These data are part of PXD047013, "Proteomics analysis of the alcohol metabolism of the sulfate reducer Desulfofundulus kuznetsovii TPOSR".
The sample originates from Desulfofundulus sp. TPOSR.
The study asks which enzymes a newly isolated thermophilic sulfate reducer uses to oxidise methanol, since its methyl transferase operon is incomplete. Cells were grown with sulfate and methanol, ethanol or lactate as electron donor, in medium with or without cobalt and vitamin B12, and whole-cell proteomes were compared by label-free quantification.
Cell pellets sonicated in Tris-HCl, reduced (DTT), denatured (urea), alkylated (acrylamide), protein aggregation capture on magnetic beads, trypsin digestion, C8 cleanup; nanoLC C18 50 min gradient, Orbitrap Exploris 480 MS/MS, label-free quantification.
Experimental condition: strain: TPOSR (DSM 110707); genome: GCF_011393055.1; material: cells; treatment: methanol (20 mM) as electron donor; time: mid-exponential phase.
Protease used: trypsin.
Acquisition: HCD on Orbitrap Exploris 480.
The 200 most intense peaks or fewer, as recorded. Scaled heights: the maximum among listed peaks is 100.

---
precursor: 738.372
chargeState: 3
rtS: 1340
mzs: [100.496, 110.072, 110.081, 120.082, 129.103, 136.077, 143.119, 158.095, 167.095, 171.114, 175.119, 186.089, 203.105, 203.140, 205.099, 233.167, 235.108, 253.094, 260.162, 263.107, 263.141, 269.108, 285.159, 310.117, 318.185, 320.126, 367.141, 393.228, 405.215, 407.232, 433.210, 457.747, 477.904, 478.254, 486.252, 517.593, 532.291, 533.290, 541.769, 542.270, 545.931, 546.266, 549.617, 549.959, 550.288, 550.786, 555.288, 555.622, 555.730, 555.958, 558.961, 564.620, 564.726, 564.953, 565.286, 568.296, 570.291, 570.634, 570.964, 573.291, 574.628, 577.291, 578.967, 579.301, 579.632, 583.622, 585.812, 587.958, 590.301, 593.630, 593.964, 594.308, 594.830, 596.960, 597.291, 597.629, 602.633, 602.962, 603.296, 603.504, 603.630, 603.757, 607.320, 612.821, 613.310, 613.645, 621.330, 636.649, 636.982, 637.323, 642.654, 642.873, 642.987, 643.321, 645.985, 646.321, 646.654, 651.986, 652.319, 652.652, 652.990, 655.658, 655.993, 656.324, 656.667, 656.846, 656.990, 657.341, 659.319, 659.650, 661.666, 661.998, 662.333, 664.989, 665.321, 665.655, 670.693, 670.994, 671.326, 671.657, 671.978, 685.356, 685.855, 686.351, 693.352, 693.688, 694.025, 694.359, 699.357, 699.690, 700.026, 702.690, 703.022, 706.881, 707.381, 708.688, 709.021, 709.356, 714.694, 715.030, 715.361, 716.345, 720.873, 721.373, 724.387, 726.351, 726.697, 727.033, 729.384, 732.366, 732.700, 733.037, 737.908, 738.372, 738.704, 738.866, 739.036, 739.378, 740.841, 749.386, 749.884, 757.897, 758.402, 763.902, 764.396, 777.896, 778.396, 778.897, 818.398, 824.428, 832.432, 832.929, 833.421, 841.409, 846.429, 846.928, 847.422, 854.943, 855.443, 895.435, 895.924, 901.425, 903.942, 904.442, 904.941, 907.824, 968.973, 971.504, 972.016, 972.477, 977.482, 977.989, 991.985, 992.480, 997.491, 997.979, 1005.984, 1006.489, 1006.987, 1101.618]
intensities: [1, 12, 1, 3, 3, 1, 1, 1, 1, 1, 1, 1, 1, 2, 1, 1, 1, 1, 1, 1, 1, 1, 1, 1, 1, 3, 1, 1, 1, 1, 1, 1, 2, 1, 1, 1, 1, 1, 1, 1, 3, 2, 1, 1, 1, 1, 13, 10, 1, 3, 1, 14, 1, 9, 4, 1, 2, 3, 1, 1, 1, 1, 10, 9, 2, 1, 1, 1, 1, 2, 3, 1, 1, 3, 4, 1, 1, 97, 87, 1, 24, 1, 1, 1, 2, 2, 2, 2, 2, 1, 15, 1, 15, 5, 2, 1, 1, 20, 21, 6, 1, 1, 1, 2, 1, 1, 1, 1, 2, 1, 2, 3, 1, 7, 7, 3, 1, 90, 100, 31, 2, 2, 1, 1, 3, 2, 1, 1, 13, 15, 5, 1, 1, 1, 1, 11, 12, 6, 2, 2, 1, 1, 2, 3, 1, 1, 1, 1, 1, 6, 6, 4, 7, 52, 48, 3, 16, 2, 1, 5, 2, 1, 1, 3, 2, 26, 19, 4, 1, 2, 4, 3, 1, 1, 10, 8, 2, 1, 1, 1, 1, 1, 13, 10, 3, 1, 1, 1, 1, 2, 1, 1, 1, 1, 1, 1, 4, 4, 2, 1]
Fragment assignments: 203.140 y2 +LA; 260.162 y3 +G; 407.232 y4 +F; 659.319 y6 +HD; 716.345 y7 +G; 901.425 y10 +GAG; 841.409 y18 2+; 613.310 y19 3+ +R; 532.291 b4; 393.228 b6 2+ +PR; 457.747 b7 2+ +E; 971.504 b8 +G; 550.288 b9 2+ +Q; 585.812 b10 2+ +A; 621.330 b11 2+ +A; 656.846 b12 2+ +A; 685.356 b13 2+ +G; 720.873 b14 2+ +A; 749.386 b15 2+ +G; 777.896 b16 2+ +G; 846.429 b17 2+ +H; 903.942 b18 2+ +D; 977.482 b19 2+ +F; 1005.984 b20 2+ +G; 577.291 b10-NH3 2+; 895.435 b18-NH3 2+; 968.973 b19-NH3 2+; 233.167 a2; 732.366 p-H2O 3+; 738.372 p 3+; 186.089 int. GAG; 310.117 int. GHD; 318.185 int. FGL; 320.126 int. DFG; 367.141 int. GGHD; 433.210 int. DFGL; 110.072 H immonium; 120.082 F immonium; 533.290 b4 isotope; 550.786 b9 2+ isotope; 613.645 y19 3+ isotope; 685.855 b13 2+ isotope; 686.351 b13 2+ 2nd isotope; 721.373 b14 2+ isotope; 732.700 p-H2O 3+ isotope; 733.037 p-H2O 3+ 2nd isotope; 738.704 p 3+ isotope; 739.036 p 3+ 2nd isotope; 739.378 p 3+ 3rd isotope; 749.884 b15 2+ isotope; 778.396 b16 2+ isotope; 778.897 b16 2+ 2nd isotope; 846.928 b17 2+ isotope; 904.442 b18 2+ isotope; 904.941 b18 2+ 2nd isotope; 977.989 b19 2+ isotope; 1006.489 b20 2+ isotope; 1006.987 b20 2+ 2nd isotope
First choice: FLDRPREGQAAAGAGGHDFGLA, probability 99%
Modifications: none
Elemental formula: C96H145N31O30
Theoretical neutral mass: 2212.0774 Da
Source protein: Single-stranded DNA-binding protein (SAMN02745219_00812, A0A1M6D4A4)
Protein positions: 102-123
Neutral mass: 2212.094 Da
Peptide ends: one end was not made by the enzyme
Order not fixed by the main ion series: F1-D3, P5-R6, L21-A22